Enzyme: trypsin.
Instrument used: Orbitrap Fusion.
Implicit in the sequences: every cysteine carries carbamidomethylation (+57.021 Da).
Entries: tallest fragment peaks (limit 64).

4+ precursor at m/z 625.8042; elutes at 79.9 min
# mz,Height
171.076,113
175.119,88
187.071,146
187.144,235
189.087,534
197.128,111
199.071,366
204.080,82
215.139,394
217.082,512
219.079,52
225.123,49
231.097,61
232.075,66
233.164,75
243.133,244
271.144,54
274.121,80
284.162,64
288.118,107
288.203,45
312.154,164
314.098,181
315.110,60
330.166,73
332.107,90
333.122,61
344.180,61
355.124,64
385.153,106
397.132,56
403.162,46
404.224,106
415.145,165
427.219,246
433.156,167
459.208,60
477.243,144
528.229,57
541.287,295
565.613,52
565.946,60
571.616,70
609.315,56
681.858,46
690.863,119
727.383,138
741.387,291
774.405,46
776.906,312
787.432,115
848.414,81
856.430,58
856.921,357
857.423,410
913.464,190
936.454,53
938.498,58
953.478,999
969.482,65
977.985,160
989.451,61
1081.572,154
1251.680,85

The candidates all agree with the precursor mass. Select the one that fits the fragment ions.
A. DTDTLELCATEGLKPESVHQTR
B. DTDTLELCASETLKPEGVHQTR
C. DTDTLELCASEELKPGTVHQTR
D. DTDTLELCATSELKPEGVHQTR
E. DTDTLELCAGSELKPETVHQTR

A: DTDTLELCATEGLKPESVHQTR. Matched b and y ions by option: 22 for A, 14 for B, 14 for C, 15 for D and 14 for E.

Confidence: 0.99
Matched peaks: 175.119 is y1, 187.071 is EG internal, 187.144 is TL-CO internal, 189.087 is a2, 197.128 is TL-H2O internal, 199.071 is b2-H2O, 204.080 is CA-CO internal, 215.139 is TL internal, 217.082 is b2, 231.097 is TE internal, 232.075 is CA internal, 243.133 is y6+++, 271.144 is y4++, 274.121 is LC internal, 288.118 is TEG internal, 312.154 is DTL-H2O internal, 314.098 is b3-H2O, 315.110 is CAT-H2O internal, 330.166 is DTL internal, 332.107 is b3, 333.122 is CAT internal, 344.180 is TLE internal, 385.153 is ELC-H2O internal, 403.162 is ELC internal, 404.224 is y3, 415.145 is b4-H2O, 433.156 is b4, 459.208 is DTLE internal, 477.243 is y8++, 528.229 is b5-H2O, 541.287 is y4, 571.616 is y15+++, 609.315 is y16+++, 681.858 is y12-H2O++, 690.863 is y12++, 727.383 is y6, 741.387 is y13++, 776.906 is y14++, 848.414 is y15-NH3++, 856.430 is y7, 856.921 is y15++, 857.423 is y15++ 13C, 913.464 is y16++, 936.454 is y8-NH3, 953.478 is y8, 977.985 is y17++, 1081.572 is y9, 1251.680 is y11